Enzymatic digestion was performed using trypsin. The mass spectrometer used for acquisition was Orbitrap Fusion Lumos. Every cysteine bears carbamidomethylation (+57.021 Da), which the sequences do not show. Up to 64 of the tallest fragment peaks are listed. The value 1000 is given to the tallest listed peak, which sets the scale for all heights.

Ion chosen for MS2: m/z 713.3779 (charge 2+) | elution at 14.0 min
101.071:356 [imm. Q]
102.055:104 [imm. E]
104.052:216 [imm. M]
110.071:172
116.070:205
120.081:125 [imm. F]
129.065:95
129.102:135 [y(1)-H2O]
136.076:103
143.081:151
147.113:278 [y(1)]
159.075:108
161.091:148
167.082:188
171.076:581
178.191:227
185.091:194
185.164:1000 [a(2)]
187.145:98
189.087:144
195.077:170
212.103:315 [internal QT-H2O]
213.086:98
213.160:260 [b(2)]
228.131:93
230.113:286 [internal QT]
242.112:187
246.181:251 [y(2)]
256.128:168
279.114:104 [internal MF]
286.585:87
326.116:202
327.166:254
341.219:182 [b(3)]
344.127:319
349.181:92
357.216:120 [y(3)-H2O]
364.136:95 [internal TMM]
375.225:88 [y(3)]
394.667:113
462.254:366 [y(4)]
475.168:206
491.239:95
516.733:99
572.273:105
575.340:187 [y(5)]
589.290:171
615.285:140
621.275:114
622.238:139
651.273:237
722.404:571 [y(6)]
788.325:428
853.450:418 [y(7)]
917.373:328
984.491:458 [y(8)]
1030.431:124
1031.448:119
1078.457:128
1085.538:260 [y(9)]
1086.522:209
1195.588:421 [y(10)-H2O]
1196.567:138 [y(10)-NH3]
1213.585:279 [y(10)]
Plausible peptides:
1. LVQTMMFLSEVK (confidence 0.99)
Modifications: none
Theoretical neutral mass: 1424.7407 Da
Share of listed intensity explained: 51%
Observed mass: 1424.741 Da
Residues the ladder does not order: L1-V2